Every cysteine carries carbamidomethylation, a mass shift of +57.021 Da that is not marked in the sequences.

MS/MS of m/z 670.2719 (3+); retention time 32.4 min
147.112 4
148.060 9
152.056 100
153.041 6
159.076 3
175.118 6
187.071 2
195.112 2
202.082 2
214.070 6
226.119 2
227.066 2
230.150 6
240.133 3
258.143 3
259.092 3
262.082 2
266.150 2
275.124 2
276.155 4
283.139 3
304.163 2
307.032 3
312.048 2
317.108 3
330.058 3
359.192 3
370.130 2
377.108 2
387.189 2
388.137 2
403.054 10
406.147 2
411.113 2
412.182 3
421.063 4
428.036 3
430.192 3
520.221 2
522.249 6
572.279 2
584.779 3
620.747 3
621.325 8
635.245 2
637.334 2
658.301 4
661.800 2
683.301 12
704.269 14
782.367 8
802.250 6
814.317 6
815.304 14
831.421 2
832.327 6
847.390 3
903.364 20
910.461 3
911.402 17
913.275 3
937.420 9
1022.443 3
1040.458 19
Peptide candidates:
#1 TKEYVSNDAAQS(ph)DDEEK (confident, 99%)
PTMs: phosphorylation on S12
Theoretical neutral mass: 2007.7946 Da
Error: -0.4 ppm
Backbone bonds with an ion: 10 of 16
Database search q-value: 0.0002
From protein: WD repeat-containing protein 44 (WDR44, H9ZAC9)
Residues: 391-407
Species: Macaca mulatta
Neutral mass: 2007.794 Da
Assigned peaks: y1 at 147.112, y2 at 276.155, y4 at 520.221, y5 at 635.245, y6 at 802.250, b2 at 230.150, b3 at 359.192, b4 at 522.249, b5 at 621.325, b8 at 937.420, y2-H2O at 258.143, y3-H2O at 387.189, y6-H3PO4 at 704.269, y7-H3PO4 at 832.327, y7-NH3 at 913.275, y8-H3PO4 at 903.364, int. SND at 317.108

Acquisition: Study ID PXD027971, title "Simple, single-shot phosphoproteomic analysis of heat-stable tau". The study's record names Macaca mulatta and Rattus norvegicus. Recorded for this sample: material: dorsolateral prefrontal cortex; time: 7 years of age; age group: young; extract: heat-stable fraction, TiO2 phosphopeptide enrichment. The peptides come from proteins digested with trypsin. Instrument | Q Exactive.